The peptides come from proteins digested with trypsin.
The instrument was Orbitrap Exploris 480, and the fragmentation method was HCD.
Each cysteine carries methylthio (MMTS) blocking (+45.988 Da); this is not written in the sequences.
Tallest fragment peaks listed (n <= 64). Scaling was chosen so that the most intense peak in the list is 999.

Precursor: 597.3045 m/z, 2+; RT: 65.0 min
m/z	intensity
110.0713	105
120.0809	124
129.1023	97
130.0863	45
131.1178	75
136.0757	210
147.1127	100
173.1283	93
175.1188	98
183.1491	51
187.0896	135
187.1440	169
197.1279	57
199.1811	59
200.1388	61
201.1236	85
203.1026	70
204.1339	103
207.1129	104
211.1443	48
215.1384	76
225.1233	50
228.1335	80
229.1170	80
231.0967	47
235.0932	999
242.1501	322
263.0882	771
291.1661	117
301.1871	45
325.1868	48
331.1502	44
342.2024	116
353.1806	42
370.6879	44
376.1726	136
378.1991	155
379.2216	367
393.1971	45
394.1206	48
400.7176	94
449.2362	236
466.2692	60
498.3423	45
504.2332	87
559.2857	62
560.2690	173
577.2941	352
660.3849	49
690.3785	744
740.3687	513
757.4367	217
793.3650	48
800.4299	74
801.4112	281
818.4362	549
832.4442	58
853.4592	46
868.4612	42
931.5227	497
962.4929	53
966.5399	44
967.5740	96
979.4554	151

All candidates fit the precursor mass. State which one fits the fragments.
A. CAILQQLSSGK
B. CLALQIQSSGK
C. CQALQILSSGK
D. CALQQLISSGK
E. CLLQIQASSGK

Final answer: E, CLLQIQASSGK.

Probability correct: 99%
Peak annotations: 147.1127 y1, 204.1339 y2, 291.1661 y3, 378.1991 y4, 449.2362 y5, 225.1233 y5²⁺, 577.2941 y6, 690.3785 y7, 818.4362 y8, 931.5227 y9, 466.2692 y9²⁺, 263.0882 b2, 376.1726 b3, 504.2332 b4, 129.1023 y1-H2O, 130.0863 y1-NH3, 559.2857 y6-H2O, 560.2690 y6-NH3, 800.4299 y8-H2O, 801.4112 y8-NH3, 400.7176 y8-H2O²⁺, 235.0932 a2, 242.1501 internal LQ